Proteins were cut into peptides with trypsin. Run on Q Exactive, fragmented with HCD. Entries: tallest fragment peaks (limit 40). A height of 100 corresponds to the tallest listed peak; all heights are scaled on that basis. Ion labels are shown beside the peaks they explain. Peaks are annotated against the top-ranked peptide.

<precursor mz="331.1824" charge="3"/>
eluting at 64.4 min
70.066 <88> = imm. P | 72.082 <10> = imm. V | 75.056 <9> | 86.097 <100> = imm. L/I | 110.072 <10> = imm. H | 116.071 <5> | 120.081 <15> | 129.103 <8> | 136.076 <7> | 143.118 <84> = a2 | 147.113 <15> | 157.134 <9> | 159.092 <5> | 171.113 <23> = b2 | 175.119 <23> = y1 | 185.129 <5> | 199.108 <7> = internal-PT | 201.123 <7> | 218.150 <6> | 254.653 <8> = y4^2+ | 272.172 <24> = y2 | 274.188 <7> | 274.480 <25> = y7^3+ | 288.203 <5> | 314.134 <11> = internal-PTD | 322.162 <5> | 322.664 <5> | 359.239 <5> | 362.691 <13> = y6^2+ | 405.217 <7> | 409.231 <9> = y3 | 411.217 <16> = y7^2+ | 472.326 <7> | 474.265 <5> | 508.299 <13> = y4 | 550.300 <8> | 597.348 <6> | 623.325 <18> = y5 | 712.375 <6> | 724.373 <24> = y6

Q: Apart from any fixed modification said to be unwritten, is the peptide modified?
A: None to report.

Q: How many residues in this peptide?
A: Number of residues: 9.

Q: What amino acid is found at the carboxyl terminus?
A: R, that is, arginine.

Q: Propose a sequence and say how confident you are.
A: GIPTDVHPR (near certain)